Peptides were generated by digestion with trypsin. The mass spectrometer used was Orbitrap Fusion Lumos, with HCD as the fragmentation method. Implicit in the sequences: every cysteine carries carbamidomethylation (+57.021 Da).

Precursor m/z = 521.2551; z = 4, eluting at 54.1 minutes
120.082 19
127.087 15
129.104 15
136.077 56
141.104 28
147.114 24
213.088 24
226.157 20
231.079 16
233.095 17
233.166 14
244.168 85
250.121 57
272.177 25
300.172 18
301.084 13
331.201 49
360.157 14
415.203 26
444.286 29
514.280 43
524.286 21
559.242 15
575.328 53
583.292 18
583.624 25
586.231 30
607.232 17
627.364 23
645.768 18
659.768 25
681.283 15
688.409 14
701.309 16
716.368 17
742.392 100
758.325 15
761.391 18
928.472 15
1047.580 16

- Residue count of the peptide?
  Residues: 18.

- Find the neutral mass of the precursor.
  Computed: 2080.991 Da. Method: (m/z − 1.00728) × 4.

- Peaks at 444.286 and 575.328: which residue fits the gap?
  Difference 131.042, in line with methionine (M) (residue mass 131.040).

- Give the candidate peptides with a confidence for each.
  {"NYGPEAHEHPDFIMLSPK": 0.99}

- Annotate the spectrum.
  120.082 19 imm F
127.087 15 none
129.104 15 y1-18
136.077 56 imm Y
141.104 28 none
147.114 24 y1
213.088 24 internal PD
226.157 20 y2-18
231.079 16 none
233.095 17 none
233.166 14 none
244.168 85 y2
250.121 57 a2
272.177 25 none
300.172 18 none
301.084 13 none
331.201 49 y3
360.157 14 internal PDF
415.203 26 none
444.286 29 y4
514.280 43 none
524.286 21 y9^2
559.242 15 none
575.328 53 y5
583.292 18 y15^3
583.624 25 y15^3 iso1
586.231 30 none
607.232 17 none
627.364 23 none
645.768 18 none
659.768 25 none
681.283 15 none
688.409 14 y6
701.309 16 internal PEAHEH
716.368 17 none
742.392 100 none
758.325 15 none
761.391 18 y13^2
928.472 15 none
1047.580 16 none

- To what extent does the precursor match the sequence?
  The theoretical m/z is 521.2492, which gives an error of +11.3 ppm.

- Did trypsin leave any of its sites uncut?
  No.

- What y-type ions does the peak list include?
  y1, y2, y3, y4, y5, y6, y9, y13 and y15.